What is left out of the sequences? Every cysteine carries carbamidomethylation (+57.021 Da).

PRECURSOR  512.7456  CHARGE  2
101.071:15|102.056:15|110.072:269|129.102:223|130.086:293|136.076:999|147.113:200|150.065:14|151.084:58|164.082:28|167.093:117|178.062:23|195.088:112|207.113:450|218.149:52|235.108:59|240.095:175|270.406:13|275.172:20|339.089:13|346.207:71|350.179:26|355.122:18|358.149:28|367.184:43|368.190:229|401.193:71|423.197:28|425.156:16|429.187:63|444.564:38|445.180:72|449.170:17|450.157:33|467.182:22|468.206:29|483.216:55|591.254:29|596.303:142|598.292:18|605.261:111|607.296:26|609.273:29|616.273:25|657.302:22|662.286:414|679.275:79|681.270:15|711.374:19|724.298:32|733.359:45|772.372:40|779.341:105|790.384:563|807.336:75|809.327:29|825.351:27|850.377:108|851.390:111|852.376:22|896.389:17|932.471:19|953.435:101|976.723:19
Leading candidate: AYGHIDAGAK and a sodium ion in place of a proton (+21.982 Da), position not fixed by the fragments
Conf.: fairly confident
Alternative assignments: none
Observed mass: 1023.477 Da
Fragment annotation: 147.11 [y1], 218.15 [y2], 275.17 [y3], 346.21 [y4], 483.22 [y5], 596.30 [y6], 733.36 [y7], 367.18 [y7^2], 790.38 [y8], 953.44 [y9], 235.11 [b2], 429.19 [b4], 679.28 [b6], 807.34 [b8], 129.10 [y1-H2O], 130.09 [y1-NH3], 772.37 [y8-H2O], 207.11 [a2], 401.19 [a4], 779.34 [a8], 167.09 [int. GH-CO], 195.09 [int. GH], 358.15 [int. YGH], 445.18 [int. GHID(+21.98)], 110.07 [Imm-H], 136.08 [Imm-Y]

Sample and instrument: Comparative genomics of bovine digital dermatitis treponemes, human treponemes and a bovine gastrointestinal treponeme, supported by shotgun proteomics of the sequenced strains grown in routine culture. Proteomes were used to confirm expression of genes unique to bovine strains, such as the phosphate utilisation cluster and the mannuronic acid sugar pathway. Recorded for this sample: material: cell pellet. The peptides result from digestion with trypsin. Data acquired on Q Exactive.